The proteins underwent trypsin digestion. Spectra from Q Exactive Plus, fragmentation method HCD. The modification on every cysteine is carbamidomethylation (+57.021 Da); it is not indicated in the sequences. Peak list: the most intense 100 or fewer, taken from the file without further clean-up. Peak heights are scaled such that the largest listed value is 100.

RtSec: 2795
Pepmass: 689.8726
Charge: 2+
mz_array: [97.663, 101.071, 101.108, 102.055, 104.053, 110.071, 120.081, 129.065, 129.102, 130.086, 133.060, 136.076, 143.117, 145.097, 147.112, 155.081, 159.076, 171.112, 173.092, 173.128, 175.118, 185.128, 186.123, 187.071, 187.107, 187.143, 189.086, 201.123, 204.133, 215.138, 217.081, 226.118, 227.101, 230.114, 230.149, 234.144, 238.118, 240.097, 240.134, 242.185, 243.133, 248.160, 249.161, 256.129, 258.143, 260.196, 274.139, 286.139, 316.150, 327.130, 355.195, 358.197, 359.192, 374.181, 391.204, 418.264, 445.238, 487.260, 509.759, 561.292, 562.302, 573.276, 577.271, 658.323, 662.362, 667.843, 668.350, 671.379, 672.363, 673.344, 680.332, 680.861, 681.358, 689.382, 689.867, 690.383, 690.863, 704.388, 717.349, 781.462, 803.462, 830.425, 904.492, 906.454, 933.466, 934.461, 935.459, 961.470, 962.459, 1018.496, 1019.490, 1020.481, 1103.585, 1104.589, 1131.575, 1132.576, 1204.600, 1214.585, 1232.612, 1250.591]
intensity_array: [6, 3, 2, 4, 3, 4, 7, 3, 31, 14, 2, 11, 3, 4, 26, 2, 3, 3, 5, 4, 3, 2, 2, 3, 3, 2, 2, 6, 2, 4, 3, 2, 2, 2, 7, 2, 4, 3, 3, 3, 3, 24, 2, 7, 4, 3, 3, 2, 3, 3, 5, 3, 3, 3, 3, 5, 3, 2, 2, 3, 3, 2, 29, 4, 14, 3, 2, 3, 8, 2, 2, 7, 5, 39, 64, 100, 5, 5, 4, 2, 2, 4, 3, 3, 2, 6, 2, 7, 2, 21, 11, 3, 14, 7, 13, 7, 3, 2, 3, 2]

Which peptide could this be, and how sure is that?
{"TATGRTELMGITK": "firm, 99%"}

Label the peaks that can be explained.
101.108	imm K
102.055	imm E
104.053	imm M
129.102	y1-H2O+
130.086	y1-NH3+
145.097	a2+
147.112	y1+
155.081	b2-H2O+
173.092	b2+
230.114	internal ATG
230.149	y2-H2O+
248.160	y2+
249.161	y2+ isotope
256.129	b3-H2O+
274.139	b3+
418.264	y4+
487.260	b5+
680.861	precursor-H2O++
681.358	precursor-H2O++ isotope
689.867	precursor++
717.349	b7+
830.425	b8+
961.470	b9+
1018.496	b10+
1019.490	b10+ isotope
1103.585	a11+
1104.589	a11+ isotope
1131.575	b11+
1132.576	b11+ isotope
1232.612	b12+

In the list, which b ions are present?
b2, b3, b5, b7, b8, b9, b10, b11 and b12.